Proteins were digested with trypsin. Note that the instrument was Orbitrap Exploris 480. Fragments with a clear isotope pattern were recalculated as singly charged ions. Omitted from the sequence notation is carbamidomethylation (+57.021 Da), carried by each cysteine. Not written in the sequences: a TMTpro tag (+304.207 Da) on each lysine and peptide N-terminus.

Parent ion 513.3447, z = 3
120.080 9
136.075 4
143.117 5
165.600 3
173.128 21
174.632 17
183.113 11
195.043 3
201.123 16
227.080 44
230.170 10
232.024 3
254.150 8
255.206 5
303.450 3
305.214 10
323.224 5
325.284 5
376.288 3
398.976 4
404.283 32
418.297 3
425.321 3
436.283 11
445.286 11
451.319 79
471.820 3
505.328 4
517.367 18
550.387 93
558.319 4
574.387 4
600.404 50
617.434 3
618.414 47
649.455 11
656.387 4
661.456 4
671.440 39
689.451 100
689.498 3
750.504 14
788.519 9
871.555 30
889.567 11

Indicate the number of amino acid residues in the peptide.
Number of residues: 9.

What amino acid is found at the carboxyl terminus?
That is lysine (K).

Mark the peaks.
173.13,VT-28 internal
183.11,VT-18 internal
201.12,VT internal
305.21,cleaved tag
376.29,a1
404.28,b1
451.32,y1
517.37,b2
550.39,y2
600.40,b3-18
618.41,b3
649.46,y3
661.46,a4
671.44,b4-18
689.45,b4
750.50,y4
788.52,b5
871.56,b6-18
889.57,b6

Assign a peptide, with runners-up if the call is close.
#1 VLTAVTVVK, probability 99%

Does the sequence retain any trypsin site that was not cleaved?
None were missed.